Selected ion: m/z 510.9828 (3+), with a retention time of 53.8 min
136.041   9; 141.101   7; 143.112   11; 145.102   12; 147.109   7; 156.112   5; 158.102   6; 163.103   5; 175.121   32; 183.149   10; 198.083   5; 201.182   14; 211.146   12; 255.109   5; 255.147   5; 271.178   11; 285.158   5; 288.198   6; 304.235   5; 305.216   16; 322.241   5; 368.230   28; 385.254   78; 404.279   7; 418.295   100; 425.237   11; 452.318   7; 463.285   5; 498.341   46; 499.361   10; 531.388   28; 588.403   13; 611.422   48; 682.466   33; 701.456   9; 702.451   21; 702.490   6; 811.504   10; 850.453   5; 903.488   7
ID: (itraq8)-LIGNM(ox)ALLPIR, 0.99
Modifications: an iTRAQ 8-plex tag on the N-terminus and oxidation on M5
Elemental formula: C62[13C]7H123N18[15N]O17S
Precursor mass error: -0.3 ppm
Explained intensity: 74%
Protein: Actin-related protein 2/3 complex subunit 3 (ARPC3, O15145)
Location: 15-25
Taxon: Homo sapiens
Neutral mass: 1529.927 Da
Peak labels:
175.12: y1 +R
288.20: y2 +I
385.25: y3 +P
498.34: y4 +L
611.42: y5 +L
682.47: y6 +A
418.30: b1 +(itraq8)-L
531.39: b2 +I
588.40: b3 +G
702.45: b4 +N
271.18: y2-17
368.23: y3-17
903.49: b6-17
183.15: internal-LP-28
211.15: internal-LP
285.16: internal-IGN
305.22: intact tag

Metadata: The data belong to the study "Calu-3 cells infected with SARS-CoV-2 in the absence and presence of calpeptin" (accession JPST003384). In terms of species, the sample is from Homo sapiens. Sample conditions: strain: Calu-3; material: cells. Enzymatic digestion was performed using trypsin. For these measurements the instrument was TripleTOF 5600.